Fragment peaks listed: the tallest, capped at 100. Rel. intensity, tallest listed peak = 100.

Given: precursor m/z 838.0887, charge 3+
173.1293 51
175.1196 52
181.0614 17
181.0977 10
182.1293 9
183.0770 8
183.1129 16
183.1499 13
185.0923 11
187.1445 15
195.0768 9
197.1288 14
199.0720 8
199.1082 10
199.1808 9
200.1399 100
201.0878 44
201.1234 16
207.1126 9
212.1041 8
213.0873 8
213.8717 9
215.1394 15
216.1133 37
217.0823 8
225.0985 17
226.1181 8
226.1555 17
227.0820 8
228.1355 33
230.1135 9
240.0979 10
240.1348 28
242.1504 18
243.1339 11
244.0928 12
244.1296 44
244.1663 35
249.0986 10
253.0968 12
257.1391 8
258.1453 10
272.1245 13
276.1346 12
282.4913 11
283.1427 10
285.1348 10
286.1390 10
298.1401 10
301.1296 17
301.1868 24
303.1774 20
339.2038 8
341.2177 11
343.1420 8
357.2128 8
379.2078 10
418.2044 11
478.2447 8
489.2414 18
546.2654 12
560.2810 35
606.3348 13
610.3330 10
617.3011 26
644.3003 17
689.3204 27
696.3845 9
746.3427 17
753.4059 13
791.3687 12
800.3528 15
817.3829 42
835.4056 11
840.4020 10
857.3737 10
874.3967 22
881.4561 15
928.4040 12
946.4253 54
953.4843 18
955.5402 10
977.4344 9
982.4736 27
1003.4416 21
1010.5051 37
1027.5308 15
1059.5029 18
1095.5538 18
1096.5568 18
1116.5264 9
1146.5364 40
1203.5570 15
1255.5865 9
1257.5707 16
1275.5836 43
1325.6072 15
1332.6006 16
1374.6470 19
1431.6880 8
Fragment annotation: y1 at 175.1196, y3 at 418.2044, y4 at 489.2414, y5 at 560.2810, y6 at 689.3204, y7 at 817.3829, y8 at 946.4253, y9 at 1059.5029, y10 at 1146.5364, y11 at 1275.5836, y12 at 1374.6470, b2 at 228.1355, b3 at 341.2177, b5 at 606.3348, b6 at 753.4059, b7 at 881.4561, b8 at 1010.5051, y7-NH3 at 800.3528, y8-H2O at 928.4040, y11-H2O at 1257.5707, b10-H2O²⁺ at 610.3330, a2 at 200.1399, int EAA at 272.1245, int EKV-H2O at 339.2038, int EKV at 357.2128, int IQH at 379.2078
Candidates: {"[+57.0215]-AVIQHFQEKVESLEQEAANER": 0.75}
Observed mass: 2511.244 Da

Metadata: The biological source of the sample is Homo sapiens. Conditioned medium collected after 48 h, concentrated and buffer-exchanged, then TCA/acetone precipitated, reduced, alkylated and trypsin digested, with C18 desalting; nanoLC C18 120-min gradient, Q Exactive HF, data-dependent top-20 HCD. The sample: strain: MDA-MB-231; material: conditioned medium (secretome); health: breast cancer; time: 48 h conditioning. The peptides result from digestion with trypsin. MS instrument: Q Exactive HF.